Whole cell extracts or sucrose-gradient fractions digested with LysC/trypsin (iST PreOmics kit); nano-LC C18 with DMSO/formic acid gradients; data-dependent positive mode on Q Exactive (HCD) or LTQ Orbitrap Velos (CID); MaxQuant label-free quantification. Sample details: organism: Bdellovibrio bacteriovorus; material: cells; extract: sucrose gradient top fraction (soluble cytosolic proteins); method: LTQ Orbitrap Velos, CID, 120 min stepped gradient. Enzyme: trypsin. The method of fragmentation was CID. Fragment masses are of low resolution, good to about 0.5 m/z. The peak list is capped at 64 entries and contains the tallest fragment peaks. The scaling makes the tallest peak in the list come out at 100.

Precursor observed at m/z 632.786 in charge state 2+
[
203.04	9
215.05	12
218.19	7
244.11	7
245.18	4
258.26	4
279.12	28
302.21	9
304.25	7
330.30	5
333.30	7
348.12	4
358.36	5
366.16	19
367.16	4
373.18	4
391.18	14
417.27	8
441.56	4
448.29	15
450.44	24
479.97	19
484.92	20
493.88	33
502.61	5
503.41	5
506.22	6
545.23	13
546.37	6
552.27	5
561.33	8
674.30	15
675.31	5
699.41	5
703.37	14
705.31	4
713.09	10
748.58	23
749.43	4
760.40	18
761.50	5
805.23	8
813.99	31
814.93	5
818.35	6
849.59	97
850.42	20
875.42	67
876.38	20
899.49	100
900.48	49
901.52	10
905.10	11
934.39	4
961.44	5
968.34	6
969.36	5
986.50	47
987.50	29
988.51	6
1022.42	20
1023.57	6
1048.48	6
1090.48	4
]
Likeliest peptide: MM(ox)SPQEQLER (confidence 0.50) or M(ox)MSPQEQLER (confidence 0.50)
Protein: Tyrosine--tRNA ligase (tyrS, Q6MNQ2)
Marked peaks, assuming the first: 304.25 [y2], 417.27 [y3], 545.23 [y4], 674.30 [y5], 899.49 [y7], 450.44 [y7++], 986.50 [y8], 493.88 [y8++], 279.12 [b2], 366.16 [b3], 961.44 [b8], 1090.48 [b9], 484.92 [y8-H2O++], 348.12 [b3-H2O], 367.16 [b3 isotope], 546.37 [y4 isotope], 675.31 [y5 isotope], 900.48 [y7 isotope], 987.50 [y8 isotope]